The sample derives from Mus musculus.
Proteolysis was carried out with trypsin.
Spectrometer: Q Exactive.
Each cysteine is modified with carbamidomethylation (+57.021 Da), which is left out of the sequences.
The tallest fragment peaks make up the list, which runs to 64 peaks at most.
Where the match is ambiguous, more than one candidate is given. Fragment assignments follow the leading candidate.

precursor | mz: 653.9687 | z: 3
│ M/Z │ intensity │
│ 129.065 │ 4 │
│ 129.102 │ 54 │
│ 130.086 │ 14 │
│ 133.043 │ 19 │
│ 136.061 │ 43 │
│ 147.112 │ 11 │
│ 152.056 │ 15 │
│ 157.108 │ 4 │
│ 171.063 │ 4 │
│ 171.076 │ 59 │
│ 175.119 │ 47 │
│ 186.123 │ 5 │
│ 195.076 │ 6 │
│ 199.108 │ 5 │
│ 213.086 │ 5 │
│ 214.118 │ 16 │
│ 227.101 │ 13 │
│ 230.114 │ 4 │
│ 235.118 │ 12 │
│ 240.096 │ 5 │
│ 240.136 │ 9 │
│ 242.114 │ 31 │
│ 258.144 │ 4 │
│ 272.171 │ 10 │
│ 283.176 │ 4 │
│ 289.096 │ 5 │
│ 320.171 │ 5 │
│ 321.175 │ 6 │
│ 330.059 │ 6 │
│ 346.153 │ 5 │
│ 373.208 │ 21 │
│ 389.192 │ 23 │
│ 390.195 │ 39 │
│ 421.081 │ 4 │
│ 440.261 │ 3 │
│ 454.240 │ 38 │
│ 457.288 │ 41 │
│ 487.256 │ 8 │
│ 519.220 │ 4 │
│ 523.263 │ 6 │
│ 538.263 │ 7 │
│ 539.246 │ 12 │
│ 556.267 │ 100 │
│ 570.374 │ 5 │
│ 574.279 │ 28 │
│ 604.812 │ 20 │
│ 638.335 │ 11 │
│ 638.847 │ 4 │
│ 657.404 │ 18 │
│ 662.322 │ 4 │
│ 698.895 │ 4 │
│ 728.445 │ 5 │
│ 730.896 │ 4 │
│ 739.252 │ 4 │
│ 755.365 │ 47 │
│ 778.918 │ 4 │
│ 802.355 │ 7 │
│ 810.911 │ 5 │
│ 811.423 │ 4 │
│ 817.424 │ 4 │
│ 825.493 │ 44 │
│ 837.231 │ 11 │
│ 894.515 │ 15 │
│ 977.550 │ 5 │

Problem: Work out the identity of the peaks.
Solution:
| m/z | ion |
|---|---|
| 175.12 | y1 |
| 457.29 | y4 |
| 570.37 | y5 |
| 657.40 | y6 |
| 728.45 | y7 |
| 825.49 | y8 |
| 171.08 | b2 |
| 242.11 | b3 |
| 157.11 | y1-H2O |
| 440.26 | y4-NH3 |
| 894.52 | y9-H3PO4 |
| 638.34 | y12-H3PO4 2+ |
| 730.90 | y14-H3PO4 2+ |
| 810.91 | y15-H3PO4 2+ |
| 519.22 | b10-H3PO4 2+ |
| 214.12 | a3 |
| 283.18 | internal GKP |
| 289.10 | internal GAC |
| 346.15 | internal CGK |
| 133.04 | imm C(cam) |

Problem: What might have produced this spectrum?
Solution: {"(ac)-AGACGKPHM(ox)S(ph)PASLPGKR": "firm"}

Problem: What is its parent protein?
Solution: Ribosome biogenesis protein BOP1 (Bop1, P97452), residues 2 to 19.

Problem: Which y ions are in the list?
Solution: y1, y4, y5, y6, y7 and y8.

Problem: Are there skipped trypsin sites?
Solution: 1, on the C-terminal side of K17.